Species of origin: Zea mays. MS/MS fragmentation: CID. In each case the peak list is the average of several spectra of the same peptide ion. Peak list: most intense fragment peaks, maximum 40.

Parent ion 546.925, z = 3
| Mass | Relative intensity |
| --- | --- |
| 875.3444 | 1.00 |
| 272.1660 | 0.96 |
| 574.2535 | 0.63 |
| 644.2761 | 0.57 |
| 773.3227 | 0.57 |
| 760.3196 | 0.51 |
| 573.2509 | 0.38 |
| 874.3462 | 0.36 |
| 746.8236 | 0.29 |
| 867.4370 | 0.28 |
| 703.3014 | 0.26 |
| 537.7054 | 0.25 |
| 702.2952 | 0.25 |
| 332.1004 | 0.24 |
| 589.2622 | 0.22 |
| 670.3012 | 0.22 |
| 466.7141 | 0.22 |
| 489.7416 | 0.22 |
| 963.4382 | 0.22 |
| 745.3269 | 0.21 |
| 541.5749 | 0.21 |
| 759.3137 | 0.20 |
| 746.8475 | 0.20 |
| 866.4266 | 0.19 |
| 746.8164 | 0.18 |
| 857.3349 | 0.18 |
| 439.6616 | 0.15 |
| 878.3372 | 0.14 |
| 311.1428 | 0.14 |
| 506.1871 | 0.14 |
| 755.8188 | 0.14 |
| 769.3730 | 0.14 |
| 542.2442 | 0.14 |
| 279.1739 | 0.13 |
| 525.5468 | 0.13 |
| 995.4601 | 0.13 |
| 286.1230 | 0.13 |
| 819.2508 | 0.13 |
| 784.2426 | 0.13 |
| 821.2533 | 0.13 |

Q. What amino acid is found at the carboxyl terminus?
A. Lysine (K)

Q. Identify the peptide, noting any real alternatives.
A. KEAAEDEPVQHEEK (very strong, 99%)

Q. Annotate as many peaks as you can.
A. [(542.2442, "y4"), (670.3012, "y5"), (769.3730, "y6"), (866.4266, "y7"), (995.4601, "y8"), (755.8188, "y13(2+)"), (644.2761, "b6"), (773.3227, "b7"), (746.8236, "b13(2+)"), (745.3269, "a7")]

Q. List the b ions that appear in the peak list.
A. b6, b7 and b13.

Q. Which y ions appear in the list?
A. y4, y5, y6, y7, y8 and y13.

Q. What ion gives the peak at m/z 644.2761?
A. The peak at m/z 644.2761 is b6: the first 6 residues (KEAAED), charge 1+.